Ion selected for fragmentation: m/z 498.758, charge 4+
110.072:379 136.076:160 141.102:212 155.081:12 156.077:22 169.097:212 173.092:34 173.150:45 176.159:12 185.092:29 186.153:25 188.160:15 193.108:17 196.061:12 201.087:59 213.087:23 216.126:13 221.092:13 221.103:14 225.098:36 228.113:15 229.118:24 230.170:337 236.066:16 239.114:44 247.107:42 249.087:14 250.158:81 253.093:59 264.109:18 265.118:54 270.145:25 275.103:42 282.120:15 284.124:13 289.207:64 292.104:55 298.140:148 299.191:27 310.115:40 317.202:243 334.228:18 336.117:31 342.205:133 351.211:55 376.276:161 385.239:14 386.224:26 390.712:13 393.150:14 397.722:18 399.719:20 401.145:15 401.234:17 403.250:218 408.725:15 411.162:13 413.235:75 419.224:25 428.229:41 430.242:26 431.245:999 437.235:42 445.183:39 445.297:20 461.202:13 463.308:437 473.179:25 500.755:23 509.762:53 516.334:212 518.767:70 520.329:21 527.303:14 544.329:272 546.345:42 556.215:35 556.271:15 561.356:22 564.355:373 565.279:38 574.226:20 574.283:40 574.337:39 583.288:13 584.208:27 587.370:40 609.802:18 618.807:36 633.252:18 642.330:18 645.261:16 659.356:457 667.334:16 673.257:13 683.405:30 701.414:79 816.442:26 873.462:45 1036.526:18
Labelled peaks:
y1 +K(tmt)	376.28
y2 +S	463.31
y3 +T	564.36
y4 +H	701.41
y4^2+	351.21
y5 +D	816.44
y5^2+	408.73
y6 +G	873.46
y6^2+	437.24
y7 +Y	1036.53
y7^2+	518.77
y8^2+ +E	583.29
y9^2+ +A	618.81
y10^2+ +P	667.33
b1 +(tmt)-S	317.20
b2 +N	431.25
b3 +L	544.33
b4 +D	659.36
y2-H2O	445.30
y3-H2O	546.35
y4-H2O	683.41
y4-H2O^2+	342.21
y5-H2O^2+	399.72
y6-H2O^2+	428.23
y7-H2O^2+	509.76
y8-H2O^2+	574.28
y9-H2O^2+	609.80
b2-H2O	413.24
b3-NH3	527.30
b4-NH3	642.33
a1	289.21
a2	403.25
a3	516.33
PA-CO internal	141.10
PA internal	169.10
AE-CO internal	173.09
DP-CO internal	185.09
AE internal	201.09
DP internal	213.09
YG internal	221.09
HT-H2O internal	221.10
DH-CO internal	225.10
LD internal	229.12
HT internal	239.11
DH internal	253.09
DPA internal	284.12
PAE internal	298.14
GDH internal	310.12
YGD internal	336.12
GDHT internal	411.16
PAEY internal	461.20
YGDH internal	473.18
PAEYGD internal	633.25
H immonium	110.07
Y immonium	136.08
intact tag	230.17
Proposed peptide: (tmt)-SNLDPAEYGDHTSK(tmt)
Probability correct: 0.99
Elemental formula: C80[13C]8H136N20[15N]2O30
Calculated mass: 1991.0002 Da
Matched intensity: 85%
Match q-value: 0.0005

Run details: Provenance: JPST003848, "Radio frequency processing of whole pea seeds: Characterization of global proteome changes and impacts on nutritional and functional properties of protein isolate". The sample analysed here came from Lathyrus oleraceus subsp. oleraceus. Sample conditions: material: seed protein isolate. The proteins had been digested by trypsin. The instrument was Q Exactive, and the fragmentation method was HCD.